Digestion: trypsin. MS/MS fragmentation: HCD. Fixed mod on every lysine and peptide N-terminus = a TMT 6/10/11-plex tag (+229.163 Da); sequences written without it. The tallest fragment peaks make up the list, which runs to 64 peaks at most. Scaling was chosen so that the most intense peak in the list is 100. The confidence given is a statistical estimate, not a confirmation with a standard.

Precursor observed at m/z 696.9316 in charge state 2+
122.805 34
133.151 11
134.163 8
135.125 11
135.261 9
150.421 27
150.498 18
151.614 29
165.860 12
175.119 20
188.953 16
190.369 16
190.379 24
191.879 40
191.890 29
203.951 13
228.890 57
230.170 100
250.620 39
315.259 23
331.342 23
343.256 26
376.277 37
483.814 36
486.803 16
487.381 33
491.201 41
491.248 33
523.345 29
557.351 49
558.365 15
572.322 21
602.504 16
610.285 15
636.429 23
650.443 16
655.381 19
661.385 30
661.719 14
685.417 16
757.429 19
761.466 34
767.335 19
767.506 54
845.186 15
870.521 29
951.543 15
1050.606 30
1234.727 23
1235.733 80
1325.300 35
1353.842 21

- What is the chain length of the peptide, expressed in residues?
  A total of 8 residues.

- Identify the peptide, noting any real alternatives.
  IVDEALFK (prob. 0.99)

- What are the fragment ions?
  y1 = 376.277; y2 = 523.345; y3 = 636.429; y6 = 951.543; y7 = 1050.606; b1 = 343.256; b3 = 557.351; b5 = 757.429; b6 = 870.521; a1 = 315.259; tag ion = 230.170

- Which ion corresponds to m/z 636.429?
  The peak at m/z 636.429 is the ion y3, which here means the last 3 residues (LFK), charge 1+.

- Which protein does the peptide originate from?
  XRE family transcriptional regulator (BWR10_00495, A0AAC9LZ84), residues 265 to 272 (not unique: other genes encoding it, 1).

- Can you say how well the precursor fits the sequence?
  The computed m/z is 696.9288; the error is therefore +4.1 ppm.